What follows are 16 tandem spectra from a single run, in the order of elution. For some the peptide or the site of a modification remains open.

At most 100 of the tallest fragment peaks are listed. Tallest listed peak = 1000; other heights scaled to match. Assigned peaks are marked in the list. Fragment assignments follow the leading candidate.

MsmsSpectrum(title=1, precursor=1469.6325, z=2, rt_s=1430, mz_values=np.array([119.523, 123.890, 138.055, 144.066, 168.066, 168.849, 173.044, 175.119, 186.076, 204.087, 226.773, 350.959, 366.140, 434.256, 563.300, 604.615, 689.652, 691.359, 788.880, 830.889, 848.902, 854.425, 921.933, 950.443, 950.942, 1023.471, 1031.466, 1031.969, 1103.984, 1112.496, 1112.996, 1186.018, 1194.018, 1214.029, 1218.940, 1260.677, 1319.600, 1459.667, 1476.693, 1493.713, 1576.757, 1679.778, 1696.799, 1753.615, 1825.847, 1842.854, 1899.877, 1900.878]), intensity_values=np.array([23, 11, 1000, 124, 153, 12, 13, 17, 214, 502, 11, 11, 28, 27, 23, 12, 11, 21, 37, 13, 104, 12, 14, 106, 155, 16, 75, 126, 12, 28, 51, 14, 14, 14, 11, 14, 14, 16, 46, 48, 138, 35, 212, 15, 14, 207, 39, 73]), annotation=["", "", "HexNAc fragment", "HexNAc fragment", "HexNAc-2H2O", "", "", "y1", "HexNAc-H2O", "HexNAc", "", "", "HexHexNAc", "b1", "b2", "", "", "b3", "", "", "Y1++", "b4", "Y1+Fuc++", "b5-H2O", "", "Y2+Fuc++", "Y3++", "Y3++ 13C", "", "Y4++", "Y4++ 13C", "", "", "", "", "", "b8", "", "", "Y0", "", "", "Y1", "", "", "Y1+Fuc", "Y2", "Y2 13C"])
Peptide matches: {"[TMTpro]-EEQYN[Glycan:HexNAc4Hex3Fuc1]STYR": "90%"}
Precursor neutral mass: 2937.250 Da

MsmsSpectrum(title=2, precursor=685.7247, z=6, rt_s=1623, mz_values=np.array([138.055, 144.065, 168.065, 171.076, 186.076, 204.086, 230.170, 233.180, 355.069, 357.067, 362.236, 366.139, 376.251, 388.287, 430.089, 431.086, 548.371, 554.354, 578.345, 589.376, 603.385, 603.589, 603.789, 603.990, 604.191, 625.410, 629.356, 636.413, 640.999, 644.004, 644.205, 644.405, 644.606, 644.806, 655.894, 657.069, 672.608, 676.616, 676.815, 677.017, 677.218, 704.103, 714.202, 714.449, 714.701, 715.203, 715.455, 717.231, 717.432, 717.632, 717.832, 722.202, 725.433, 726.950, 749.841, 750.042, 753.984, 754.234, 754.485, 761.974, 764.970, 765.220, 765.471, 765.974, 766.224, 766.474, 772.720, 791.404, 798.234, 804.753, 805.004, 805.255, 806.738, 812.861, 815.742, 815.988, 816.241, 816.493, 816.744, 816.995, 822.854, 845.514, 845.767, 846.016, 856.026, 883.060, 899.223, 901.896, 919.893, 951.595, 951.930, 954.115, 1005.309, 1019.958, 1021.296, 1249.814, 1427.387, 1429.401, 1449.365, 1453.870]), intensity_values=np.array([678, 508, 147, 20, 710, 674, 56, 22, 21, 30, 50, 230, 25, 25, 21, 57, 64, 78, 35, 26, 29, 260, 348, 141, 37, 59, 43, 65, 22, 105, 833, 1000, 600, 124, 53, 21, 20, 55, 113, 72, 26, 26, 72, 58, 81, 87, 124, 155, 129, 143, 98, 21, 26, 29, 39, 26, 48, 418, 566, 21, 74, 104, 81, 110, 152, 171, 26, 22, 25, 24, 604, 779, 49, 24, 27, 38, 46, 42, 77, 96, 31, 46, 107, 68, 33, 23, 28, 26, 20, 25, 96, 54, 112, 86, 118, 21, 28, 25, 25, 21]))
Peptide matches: unassigned
Precursor neutral mass: 4108.305 Da

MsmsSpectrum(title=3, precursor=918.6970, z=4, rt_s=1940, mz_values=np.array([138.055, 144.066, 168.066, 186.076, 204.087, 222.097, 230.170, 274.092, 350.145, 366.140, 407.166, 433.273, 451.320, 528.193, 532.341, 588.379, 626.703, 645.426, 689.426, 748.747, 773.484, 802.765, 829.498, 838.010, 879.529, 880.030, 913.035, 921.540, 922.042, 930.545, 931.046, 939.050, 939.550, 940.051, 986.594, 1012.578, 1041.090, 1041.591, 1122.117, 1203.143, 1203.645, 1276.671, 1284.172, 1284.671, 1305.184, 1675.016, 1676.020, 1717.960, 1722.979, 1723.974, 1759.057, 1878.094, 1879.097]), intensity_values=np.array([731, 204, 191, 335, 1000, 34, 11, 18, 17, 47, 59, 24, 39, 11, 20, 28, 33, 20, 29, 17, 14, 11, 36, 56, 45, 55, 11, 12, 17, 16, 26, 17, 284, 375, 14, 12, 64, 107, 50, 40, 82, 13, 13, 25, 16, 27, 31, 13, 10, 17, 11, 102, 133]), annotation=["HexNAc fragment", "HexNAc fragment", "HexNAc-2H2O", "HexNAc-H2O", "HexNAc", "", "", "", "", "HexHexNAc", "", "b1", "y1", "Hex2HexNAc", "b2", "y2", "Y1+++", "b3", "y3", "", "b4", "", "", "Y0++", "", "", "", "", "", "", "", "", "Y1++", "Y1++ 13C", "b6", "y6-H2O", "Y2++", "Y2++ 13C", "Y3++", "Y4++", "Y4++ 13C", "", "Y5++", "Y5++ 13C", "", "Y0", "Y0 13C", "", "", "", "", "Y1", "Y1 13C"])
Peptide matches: {"[TMTpro]-QVIQNVTHK[TMTpro], glycosylated (about 1997 Da of glycan, composition uncertain)": "90%"}
Precursor neutral mass: 3670.759 Da

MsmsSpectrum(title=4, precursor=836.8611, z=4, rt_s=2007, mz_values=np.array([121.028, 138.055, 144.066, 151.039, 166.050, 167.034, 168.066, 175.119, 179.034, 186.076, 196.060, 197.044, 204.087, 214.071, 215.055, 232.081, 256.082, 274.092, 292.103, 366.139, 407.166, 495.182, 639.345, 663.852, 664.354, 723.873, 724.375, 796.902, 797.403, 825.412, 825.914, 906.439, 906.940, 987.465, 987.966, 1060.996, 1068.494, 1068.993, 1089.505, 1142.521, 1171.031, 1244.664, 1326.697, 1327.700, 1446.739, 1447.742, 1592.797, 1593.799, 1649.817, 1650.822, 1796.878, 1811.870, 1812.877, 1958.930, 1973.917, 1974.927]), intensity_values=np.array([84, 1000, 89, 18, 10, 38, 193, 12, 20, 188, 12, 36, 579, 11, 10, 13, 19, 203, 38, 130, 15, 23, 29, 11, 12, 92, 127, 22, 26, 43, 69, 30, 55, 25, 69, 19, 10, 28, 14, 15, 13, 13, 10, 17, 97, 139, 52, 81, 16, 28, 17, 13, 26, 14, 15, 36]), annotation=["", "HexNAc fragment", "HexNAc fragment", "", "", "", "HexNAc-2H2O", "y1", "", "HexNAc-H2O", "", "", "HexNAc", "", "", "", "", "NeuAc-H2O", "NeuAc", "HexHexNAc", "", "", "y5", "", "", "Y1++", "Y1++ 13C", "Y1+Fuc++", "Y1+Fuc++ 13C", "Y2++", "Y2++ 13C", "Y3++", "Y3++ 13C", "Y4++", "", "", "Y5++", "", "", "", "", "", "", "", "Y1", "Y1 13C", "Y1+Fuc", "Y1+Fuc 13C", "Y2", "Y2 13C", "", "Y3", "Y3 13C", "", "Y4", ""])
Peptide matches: {"[TMTpro]-AN[Glycan:HexNAc5Hex4Fuc1NeuAc1]DTSYIR": "90%"}
Precursor neutral mass: 3343.415 Da

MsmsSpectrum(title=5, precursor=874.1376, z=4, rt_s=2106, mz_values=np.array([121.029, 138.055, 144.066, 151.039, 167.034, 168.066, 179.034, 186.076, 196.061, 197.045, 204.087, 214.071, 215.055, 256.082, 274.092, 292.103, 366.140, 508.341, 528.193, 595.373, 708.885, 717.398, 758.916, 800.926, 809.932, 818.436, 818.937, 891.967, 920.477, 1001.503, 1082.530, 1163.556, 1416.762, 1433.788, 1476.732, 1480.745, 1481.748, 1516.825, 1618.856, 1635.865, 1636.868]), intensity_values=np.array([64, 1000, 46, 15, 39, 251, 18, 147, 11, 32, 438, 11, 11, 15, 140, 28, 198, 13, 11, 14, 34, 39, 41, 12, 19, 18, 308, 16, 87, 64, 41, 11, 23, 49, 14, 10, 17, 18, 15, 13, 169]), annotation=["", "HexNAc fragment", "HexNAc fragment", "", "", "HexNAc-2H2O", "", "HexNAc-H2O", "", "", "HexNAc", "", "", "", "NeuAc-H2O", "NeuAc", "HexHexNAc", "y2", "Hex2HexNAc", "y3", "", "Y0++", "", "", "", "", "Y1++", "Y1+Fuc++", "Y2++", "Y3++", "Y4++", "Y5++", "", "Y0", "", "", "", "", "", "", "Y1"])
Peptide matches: {"[TMTpro]-EN[Glycan:HexNAc4Hex5Fuc1NeuAc1]GSFSGK[TMTpro]": "90%"}
Precursor neutral mass: 3492.521 Da

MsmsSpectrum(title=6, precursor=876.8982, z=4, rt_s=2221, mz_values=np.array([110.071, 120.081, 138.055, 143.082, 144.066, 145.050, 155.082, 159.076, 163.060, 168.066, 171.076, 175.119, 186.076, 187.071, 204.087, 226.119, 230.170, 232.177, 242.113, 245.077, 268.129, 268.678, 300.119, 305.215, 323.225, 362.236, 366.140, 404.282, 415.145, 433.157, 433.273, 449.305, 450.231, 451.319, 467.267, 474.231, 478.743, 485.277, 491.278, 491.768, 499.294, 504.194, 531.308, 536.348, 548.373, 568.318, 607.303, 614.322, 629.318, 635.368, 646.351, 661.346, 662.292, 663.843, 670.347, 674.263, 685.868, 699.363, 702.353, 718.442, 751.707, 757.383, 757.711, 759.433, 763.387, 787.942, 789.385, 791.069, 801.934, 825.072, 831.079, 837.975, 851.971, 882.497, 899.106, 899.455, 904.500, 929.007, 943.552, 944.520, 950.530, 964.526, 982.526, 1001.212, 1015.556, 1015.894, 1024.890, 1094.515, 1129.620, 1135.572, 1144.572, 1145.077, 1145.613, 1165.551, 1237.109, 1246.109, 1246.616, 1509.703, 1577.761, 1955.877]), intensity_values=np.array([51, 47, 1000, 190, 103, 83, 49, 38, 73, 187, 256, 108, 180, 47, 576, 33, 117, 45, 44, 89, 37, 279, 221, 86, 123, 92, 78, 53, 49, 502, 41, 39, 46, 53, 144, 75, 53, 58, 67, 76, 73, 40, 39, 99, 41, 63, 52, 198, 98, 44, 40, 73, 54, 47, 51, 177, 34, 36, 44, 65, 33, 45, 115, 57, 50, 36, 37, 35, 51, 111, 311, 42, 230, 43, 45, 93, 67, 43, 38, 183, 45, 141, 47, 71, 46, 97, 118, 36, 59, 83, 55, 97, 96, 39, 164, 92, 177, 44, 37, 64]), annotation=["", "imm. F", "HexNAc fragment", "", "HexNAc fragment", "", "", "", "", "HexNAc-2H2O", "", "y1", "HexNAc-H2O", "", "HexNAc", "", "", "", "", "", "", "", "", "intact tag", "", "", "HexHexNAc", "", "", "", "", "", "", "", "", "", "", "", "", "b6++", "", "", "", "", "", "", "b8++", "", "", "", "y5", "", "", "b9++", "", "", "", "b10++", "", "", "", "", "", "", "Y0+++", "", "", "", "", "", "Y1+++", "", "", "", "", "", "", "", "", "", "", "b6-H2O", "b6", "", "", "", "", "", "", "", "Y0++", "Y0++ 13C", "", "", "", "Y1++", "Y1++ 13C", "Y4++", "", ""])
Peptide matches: {"[TMTpro]-RGTFTDC[Carbamidomethyl]ALAN[Glycan:HexNAc2Hex5]MTEQIR": "90%"}
Precursor neutral mass: 3503.564 Da

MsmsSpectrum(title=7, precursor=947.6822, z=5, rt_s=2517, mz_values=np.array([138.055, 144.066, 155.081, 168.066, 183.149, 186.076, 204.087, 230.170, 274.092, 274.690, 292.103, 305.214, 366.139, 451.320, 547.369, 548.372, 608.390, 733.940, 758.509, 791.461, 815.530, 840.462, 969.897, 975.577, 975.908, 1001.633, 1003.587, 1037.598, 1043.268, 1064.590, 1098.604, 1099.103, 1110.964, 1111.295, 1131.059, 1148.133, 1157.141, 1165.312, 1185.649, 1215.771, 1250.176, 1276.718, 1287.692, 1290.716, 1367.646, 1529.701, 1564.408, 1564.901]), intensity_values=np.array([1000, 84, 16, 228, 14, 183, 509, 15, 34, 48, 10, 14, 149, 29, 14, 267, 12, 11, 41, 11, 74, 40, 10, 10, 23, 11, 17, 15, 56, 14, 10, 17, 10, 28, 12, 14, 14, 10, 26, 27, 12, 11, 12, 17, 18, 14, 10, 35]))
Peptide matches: unknown
Precursor neutral mass: 4733.375 Da

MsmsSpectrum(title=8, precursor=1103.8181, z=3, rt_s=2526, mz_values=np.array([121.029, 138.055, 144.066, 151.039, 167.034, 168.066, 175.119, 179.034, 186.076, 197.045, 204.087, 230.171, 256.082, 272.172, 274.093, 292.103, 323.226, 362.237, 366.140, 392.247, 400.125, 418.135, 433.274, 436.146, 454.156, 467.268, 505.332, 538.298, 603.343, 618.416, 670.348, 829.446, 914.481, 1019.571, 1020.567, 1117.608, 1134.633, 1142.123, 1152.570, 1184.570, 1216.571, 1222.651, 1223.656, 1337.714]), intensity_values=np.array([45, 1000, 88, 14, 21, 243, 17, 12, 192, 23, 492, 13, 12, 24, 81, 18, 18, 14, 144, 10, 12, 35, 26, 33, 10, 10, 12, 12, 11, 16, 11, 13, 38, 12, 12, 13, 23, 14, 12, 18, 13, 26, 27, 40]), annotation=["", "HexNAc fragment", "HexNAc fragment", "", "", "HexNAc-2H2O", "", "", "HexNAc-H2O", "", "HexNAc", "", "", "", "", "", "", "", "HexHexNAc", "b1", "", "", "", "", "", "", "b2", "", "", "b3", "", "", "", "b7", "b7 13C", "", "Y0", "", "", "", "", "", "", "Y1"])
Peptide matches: {"[TMTpro]-SIINATDP, glycosylated (about 2175 Da of glycan, composition uncertain)": "90%"}
Precursor neutral mass: 3308.432 Da

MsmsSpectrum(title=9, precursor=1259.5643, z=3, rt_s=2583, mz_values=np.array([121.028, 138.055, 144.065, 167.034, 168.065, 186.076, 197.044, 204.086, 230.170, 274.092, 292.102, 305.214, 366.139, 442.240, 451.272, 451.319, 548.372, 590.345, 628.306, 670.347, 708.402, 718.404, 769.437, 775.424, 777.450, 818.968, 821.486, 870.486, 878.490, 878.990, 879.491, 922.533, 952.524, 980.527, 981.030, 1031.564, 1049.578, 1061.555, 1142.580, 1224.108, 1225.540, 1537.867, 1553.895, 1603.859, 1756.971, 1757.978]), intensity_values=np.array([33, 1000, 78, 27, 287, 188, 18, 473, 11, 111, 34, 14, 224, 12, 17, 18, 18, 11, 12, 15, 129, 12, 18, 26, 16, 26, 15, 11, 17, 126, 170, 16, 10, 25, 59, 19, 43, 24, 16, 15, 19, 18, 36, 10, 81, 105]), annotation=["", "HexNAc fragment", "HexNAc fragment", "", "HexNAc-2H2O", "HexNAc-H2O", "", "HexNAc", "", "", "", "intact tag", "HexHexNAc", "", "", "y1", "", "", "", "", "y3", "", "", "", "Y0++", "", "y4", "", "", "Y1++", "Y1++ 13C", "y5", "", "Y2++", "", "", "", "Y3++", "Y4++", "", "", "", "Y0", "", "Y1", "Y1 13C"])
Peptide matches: {"[TMTpro]-GGNVTLPC[Carbamidomethyl]K[TMTpro] with an N-glycan of about 2223 Da, composition not settled": "90%"}
Precursor neutral mass: 3775.671 Da

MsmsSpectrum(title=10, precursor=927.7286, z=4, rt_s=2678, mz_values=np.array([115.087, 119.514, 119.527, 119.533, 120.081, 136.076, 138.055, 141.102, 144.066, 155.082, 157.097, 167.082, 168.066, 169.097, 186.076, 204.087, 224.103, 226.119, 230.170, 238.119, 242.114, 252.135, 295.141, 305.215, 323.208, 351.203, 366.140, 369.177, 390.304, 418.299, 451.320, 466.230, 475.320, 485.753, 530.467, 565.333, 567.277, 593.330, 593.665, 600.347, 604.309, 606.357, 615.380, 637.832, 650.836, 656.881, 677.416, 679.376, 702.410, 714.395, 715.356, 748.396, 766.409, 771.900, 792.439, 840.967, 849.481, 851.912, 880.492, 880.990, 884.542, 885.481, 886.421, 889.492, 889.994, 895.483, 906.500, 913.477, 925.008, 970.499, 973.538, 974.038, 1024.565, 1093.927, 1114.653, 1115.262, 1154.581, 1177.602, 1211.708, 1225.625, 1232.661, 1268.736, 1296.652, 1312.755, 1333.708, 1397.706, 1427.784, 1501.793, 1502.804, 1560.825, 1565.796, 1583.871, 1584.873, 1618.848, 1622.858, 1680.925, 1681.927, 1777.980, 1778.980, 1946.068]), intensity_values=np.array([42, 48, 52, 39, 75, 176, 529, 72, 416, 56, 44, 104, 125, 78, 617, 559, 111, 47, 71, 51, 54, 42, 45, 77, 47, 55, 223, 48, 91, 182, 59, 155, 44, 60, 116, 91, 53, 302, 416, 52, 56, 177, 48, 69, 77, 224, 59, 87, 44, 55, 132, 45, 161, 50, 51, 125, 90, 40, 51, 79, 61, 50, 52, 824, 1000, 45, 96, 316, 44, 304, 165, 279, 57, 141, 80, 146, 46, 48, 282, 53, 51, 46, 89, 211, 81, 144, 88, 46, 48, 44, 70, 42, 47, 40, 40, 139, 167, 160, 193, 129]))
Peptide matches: no reliable match
Precursor neutral mass: 3706.885 Da

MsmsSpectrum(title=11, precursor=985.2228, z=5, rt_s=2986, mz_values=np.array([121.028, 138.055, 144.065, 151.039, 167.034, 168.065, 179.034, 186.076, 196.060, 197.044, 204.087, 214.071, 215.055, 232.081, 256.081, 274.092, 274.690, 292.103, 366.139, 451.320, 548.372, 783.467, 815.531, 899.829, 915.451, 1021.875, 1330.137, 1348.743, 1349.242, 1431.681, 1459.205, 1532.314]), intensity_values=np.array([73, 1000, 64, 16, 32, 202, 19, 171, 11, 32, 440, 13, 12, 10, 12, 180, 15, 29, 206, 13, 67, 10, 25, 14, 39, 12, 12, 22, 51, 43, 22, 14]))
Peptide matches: no reliable match
Precursor neutral mass: 4921.078 Da

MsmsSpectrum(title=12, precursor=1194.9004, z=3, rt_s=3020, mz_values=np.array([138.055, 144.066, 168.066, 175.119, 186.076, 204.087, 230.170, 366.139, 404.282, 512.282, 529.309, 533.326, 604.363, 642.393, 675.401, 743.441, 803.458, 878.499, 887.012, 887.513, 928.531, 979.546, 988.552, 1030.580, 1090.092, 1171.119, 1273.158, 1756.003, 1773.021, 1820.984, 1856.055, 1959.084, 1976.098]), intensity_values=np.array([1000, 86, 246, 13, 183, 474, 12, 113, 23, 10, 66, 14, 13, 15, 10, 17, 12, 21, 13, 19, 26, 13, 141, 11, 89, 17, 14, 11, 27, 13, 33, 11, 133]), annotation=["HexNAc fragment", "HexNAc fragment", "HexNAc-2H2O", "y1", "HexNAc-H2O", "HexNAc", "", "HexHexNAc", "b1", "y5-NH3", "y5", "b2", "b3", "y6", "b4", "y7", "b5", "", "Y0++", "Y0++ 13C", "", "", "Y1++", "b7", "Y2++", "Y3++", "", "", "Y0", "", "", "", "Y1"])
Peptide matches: {"[TMTpro]-VEAAQNLTLPGSLR plus an N-glycan near 1810 Da; its composition is open": "90%"}
Precursor neutral mass: 3581.679 Da

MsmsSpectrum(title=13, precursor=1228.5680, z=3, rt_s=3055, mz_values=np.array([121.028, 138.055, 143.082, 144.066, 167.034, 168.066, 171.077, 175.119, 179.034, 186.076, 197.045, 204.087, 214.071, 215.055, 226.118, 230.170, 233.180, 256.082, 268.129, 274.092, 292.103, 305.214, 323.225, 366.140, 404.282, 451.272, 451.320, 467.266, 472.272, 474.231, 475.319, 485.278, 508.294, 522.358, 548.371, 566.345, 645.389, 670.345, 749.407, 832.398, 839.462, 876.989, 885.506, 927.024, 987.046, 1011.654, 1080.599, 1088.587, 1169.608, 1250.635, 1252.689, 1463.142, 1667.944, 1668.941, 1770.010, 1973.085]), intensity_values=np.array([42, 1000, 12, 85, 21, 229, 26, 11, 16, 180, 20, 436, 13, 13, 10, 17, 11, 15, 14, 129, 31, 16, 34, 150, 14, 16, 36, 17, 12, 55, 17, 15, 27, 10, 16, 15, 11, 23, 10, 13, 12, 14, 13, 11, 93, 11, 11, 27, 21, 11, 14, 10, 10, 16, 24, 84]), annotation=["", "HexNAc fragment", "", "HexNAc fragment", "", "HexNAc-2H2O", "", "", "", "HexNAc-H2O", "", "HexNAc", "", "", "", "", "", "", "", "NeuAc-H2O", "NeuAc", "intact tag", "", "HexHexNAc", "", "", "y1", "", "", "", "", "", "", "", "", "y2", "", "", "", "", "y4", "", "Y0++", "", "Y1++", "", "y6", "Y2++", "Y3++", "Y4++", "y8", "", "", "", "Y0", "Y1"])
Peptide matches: {"[TMTpro]-N[Glycan:HexNAc4Hex5NeuAc1]VTAQIC[Carbamidomethyl]IDK[TMTpro]": "90%"}
Precursor neutral mass: 3682.682 Da

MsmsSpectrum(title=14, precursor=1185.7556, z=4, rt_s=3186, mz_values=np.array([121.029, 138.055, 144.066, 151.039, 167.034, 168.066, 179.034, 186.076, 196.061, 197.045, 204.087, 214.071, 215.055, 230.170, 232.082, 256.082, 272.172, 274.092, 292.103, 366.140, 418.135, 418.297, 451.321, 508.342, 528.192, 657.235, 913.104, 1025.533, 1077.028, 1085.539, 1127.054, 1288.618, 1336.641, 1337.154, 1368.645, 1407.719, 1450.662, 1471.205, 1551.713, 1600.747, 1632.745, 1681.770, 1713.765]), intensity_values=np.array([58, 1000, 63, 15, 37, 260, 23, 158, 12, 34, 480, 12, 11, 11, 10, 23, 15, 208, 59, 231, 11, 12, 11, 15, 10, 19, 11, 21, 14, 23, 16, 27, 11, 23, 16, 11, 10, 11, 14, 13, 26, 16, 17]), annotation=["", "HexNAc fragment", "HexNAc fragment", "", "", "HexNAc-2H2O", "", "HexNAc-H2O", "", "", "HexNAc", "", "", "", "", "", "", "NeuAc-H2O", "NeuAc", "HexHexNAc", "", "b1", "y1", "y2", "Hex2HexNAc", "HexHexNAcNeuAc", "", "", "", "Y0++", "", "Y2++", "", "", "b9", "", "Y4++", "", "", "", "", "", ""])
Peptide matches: {"[TMTpro]-ISEEN[Glycan:HexNAc5Hex6NeuAc2]ETTC[Carbamidomethyl]YMGK[TMTpro]": "90%"}
Precursor neutral mass: 4738.993 Da

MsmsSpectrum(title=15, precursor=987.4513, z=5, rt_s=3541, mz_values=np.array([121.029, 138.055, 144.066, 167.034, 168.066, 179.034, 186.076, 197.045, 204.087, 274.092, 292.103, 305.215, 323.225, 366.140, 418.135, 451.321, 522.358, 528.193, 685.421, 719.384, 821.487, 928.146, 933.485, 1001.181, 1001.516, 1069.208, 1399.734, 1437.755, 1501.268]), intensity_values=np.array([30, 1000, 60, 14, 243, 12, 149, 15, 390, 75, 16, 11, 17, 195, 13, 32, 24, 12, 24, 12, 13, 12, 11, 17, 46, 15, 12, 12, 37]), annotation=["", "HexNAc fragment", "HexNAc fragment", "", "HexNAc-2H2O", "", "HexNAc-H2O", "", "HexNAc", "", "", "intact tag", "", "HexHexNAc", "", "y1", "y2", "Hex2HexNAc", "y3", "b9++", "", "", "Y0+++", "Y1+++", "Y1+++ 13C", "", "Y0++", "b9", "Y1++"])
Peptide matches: {"[TMTpro]-YELRVDLEDFENNTAYAK[TMTpro] plus an N-glycan near 2134 Da; its composition is open, taking the precursor as the M+1 isotope peak": "90%"}
Precursor neutral mass: 4932.220 Da

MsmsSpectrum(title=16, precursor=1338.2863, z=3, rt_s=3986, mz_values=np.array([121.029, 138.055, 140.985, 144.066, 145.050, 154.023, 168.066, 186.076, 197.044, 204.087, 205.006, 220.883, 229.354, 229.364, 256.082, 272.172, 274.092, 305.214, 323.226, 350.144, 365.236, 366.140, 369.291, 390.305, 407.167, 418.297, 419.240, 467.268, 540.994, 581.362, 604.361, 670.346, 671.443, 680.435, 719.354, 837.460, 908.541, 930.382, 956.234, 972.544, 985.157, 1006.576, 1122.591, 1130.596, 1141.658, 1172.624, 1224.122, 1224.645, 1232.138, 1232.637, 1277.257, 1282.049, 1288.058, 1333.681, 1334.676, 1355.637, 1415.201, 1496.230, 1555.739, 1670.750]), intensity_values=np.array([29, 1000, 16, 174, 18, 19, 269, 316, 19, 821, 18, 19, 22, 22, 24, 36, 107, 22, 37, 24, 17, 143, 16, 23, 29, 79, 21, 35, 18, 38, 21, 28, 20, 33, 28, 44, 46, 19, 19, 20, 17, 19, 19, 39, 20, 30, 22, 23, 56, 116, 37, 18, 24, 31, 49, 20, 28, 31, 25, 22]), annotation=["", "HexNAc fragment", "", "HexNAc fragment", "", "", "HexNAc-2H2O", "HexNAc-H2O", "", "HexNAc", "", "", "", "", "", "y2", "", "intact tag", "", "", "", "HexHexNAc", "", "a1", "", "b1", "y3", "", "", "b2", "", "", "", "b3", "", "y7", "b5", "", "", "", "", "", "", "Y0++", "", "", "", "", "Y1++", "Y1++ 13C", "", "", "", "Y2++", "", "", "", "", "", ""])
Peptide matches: {"[TMTpro]-IYVLDGTQNDTAFVFPR carrying about 1753 Da of N-glycan of unsettled composition": "90%"}
Precursor neutral mass: 4011.837 Da

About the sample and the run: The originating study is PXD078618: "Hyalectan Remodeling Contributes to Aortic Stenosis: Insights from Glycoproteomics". The biological material was derived from Homo sapiens. Cleavage enzyme: trypsin. Acquisition details: instrument Orbitrap Ascend, fragmentation HCD.